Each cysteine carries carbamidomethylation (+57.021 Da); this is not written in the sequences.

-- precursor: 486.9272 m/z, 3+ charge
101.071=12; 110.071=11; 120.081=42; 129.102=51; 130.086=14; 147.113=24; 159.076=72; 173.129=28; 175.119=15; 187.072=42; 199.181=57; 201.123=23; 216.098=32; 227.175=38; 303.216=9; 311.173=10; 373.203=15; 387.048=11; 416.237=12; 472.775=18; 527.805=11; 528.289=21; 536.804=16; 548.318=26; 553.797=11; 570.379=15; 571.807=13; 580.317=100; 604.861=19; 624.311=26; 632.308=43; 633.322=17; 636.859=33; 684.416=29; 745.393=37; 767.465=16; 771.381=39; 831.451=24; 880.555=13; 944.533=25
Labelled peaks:
101.071  Imm-Q
129.102  y1-H2O
130.086  y1-NH3
147.113  y1
159.076  a2
173.129  internal LS-CO
187.072  b2
201.123  internal LS
216.098  internal SQ
303.216  y2
416.237  y7^2
472.775  y8^2
528.289  y9-NH3^2
536.804  y9^2
548.318  y10-CH4SO^2
570.379  y5
571.807  y10-NH3^2
580.317  y10^2
604.861  y11-CH4SO^2
636.859  y11^2
684.416  y6
831.451  y7
944.533  y8
Best hit: DALSQLM[Oxidation]NGPIRK
Confidence: very high
Mods: oxidation on M7
Formula: C61H107N19O20S
Calculated monoisotopic mass: 1457.7660 Da
Share of listed intensity explained: 61%
Bond coverage: 9 of 12
Taxon: Homo sapiens
Precursor neutral mass: 1457.760 Da
Stretches of unproven order: D1-A2, G9-I11

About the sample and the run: This sample is of Homo sapiens origin. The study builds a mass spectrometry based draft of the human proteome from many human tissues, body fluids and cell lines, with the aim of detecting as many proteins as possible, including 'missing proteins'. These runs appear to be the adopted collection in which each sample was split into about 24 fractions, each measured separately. The protease used was trypsin. Fragmentation mode: HCD.